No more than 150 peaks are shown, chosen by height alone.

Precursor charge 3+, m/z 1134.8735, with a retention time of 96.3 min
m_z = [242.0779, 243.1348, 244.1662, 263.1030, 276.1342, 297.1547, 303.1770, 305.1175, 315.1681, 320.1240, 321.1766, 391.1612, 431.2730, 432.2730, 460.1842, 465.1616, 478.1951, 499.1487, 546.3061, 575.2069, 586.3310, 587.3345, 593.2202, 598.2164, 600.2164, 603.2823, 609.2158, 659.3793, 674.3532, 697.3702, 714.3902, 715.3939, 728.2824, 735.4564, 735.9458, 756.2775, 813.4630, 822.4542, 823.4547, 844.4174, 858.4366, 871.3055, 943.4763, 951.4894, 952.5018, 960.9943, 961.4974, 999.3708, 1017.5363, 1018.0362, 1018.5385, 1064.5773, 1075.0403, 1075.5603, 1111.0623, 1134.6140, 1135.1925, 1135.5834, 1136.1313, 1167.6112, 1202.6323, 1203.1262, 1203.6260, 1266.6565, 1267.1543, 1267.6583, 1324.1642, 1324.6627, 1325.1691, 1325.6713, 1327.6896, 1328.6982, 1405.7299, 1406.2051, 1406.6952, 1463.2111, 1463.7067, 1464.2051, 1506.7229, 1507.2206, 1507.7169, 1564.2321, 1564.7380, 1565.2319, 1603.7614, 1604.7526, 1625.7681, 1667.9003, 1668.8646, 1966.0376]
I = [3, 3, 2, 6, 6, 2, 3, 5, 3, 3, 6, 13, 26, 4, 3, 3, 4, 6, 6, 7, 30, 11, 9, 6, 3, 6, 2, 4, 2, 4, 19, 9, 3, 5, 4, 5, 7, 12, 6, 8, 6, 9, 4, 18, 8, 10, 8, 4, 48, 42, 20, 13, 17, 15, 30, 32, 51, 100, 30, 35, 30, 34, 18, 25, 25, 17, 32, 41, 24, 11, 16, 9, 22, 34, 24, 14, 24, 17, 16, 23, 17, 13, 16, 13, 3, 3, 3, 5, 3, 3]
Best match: AGFDSDYDQALADIRENEQSLLEYLDKQR
Conf.: firm
Formula: C146H224N40O54 | Error: -0.7 ppm | Organism: Mus musculus | Residues the ladder does not order: A1-F3, A10-A12, R15-L21, Q28-R29
Identified fragments:
303.18 → y2
431.27 → y3
546.31 → y4
659.38 → y5
822.45 → y6
951.49 → y7
1064.58 → y8
960.99 → y15(2+)
1017.54 → y16(2+)
1075.04 → y17(2+)
1202.63 → y20(2+)
1266.66 → y21(2+)
1324.16 → y22(2+)
1463.21 → y24(2+)
1506.72 → y25(2+)
1564.23 → y26(2+)
276.13 → b3
391.16 → b4
478.20 → b5
593.22 → b6
756.28 → b7
871.31 → b8
999.37 → b9
460.18 → b5-H2O
575.21 → b6-H2O
243.13 → int(LE)
263.10 → int(FD)
320.12 → int(GFD)
465.16 → int(FDSD)
432.27 → y3 isotope
823.45 → y6 isotope
961.50 → y15(2+) isotope
1018.04 → y16(2+) isotope
1018.54 → y16(2+) 2nd isotope
1203.13 → y20(2+) isotope
1203.63 → y20(2+) 2nd isotope
1267.15 → y21(2+) isotope
1267.66 → y21(2+) 2nd isotope
1324.66 → y22(2+) isotope
1325.17 → y22(2+) 2nd isotope
1325.67 → y22(2+) 3rd isotope
1463.71 → y24(2+) isotope
1464.21 → y24(2+) 2nd isotope
1507.22 → y25(2+) isotope
1507.72 → y25(2+) 2nd isotope
1564.74 → y26(2+) isotope
1565.23 → y26(2+) 2nd isotope

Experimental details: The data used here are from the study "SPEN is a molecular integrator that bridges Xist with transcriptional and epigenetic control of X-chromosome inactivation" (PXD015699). The sample was sourced from Mus musculus. Nuclear extracts from 50 million cells, sonication and Benzonase digestion, overnight GFP-trap magnetic agarose immunoprecipitation, five washes. Recorded for this sample: material: nuclear extract; extract: GFP-trap immunoprecipitate. Protein digestion was performed with trypsin. Fragmentation was carried out by HCD, with Q Exactive HF-X as the instrument.